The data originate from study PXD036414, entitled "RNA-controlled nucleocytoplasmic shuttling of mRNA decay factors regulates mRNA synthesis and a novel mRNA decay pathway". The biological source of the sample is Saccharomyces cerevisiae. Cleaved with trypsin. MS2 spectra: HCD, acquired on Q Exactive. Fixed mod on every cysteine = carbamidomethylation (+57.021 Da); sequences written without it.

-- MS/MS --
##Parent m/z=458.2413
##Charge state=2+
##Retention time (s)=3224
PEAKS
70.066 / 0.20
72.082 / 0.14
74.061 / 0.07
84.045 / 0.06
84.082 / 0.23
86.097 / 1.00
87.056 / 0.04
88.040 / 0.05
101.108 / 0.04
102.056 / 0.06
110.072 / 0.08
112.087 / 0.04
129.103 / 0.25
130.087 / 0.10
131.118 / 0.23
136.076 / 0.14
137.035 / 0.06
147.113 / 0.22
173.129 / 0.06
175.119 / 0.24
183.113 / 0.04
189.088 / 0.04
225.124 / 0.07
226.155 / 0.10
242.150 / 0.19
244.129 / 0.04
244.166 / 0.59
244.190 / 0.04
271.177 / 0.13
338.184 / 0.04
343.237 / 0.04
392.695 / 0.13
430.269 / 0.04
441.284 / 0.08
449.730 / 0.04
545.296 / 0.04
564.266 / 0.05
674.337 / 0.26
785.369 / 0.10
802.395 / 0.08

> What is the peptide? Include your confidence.
  LQEDSVPK, probability 99%

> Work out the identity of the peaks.
70.066 (imm(P)); 72.082 (imm(V)); 84.045 (imm(E-H2O)); 84.082 (imm(K-NH3)); 86.097 (imm(L/I)); 88.040 (imm(D)); 101.108 (imm(K)); 102.056 (imm(E)); 129.103 (y1-H2O); 130.087 (y1-NH3); 147.113 (y1); 225.124 (b2-NH3); 226.155 (y2-H2O); 242.150 (b2); 244.166 (y2); 343.237 (y3); 392.695 (y7-H2O++); 430.269 (y4); 449.730 (parent-NH3++); 545.296 (y5); 674.337 (y6); 785.369 (y7-NH3); 802.395 (y7)

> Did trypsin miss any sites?
None.